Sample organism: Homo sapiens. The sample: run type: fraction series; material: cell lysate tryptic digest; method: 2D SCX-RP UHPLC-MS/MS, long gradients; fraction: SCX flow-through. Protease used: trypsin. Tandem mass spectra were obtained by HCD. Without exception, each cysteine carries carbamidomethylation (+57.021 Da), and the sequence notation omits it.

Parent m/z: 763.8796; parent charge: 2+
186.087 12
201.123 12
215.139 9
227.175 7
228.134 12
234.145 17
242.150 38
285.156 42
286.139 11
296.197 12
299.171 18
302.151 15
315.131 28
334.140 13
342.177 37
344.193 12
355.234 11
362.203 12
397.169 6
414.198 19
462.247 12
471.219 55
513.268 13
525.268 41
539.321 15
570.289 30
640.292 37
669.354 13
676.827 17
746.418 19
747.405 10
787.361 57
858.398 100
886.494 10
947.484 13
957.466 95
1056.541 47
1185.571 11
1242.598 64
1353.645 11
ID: [+43.0058]-LQGEVVAFDYQSK (confidence 0.99)
Mods: carbamylation on the N-terminus
Formula: C68H103N17O23
Mass error: +2.2 ppm
Explained intensity: 77%
Protein: Protein LSM12 (LSM12, Q3MHD2)
Neutral mass: 1525.745 Da
Order not shown by the fragments: L1-Q2, S12-K13
Interpreted peaks:
186.087 12 internal-QG
201.123 12 unknown
215.139 9 unknown
227.175 7 unknown
228.134 12 unknown
234.145 17 y2
242.150 38 unknown
285.156 42 b2
286.139 11 internal-GEV
296.197 12 unknown
299.171 18 unknown
302.151 15 unknown
315.131 28 internal-QGE
334.140 13 internal-AFD
342.177 37 b3
344.193 12 y3-H2O
355.234 11 unknown
362.203 12 y3
397.169 6 unknown
414.198 19 internal-QGEV
462.247 12 unknown
471.219 55 b4
513.268 13 unknown
525.268 41 y4
539.321 15 unknown
570.289 30 b5
640.292 37 y5
669.354 13 b6
676.827 17 y12-H2O++
746.418 19 unknown
747.405 10 unknown
787.361 57 y6
858.398 100 y7
886.494 10 unknown
947.484 13 unknown
957.466 95 y8
1056.541 47 y9
1185.571 11 y10
1242.598 64 y11
1353.645 11 y12-NH3